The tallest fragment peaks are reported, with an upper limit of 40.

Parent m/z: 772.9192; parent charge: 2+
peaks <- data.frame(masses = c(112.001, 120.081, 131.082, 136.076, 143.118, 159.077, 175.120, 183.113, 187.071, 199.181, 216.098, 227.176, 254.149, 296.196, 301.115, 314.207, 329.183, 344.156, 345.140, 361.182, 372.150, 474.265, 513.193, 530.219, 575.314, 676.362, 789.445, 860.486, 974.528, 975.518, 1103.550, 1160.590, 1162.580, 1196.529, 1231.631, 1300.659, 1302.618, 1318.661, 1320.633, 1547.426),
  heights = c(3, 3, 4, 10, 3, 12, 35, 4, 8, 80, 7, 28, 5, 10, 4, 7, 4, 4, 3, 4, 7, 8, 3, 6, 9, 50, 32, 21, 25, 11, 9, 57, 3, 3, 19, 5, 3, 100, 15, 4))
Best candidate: IISAGENAITTLADR
Confidence: confident, 99%
Modifications: none | Theoretical neutral mass: 1543.8206 Da | Explained intensity: 86% | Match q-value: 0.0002 | From protein: FecR protein domain-containing protein (TPE_2136, S5ZW88) | Location: 182-196 | Measured neutral mass: 1543.824 Da | Stretches of unproven order: G5-E6, A13-D14
Interpreted peaks:
- SA-28 internal, 131.082
- SA internal, 159.077
- y1, 175.120
- GE internal, 187.071
- a2, 199.181
- SAG internal, 216.098
- b2, 227.176
- b3-18, 296.196
- GEN internal, 301.115
- b3, 314.207
- ISAG internal, 329.183
- y3-17, 344.156
- SAGE internal, 345.140
- y3, 361.182
- AGEN internal, 372.150
- y4, 474.265
- y5, 575.314
- y6, 676.362
- y7, 789.445
- y8, 860.486
- y9, 974.528
- y11, 1160.590
- y12, 1231.631
- y13-18, 1300.659
- y13, 1318.661

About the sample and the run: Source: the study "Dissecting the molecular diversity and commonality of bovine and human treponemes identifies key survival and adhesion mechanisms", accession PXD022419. Peptides were produced with trypsin as the protease. Data were collected on Q Exactive.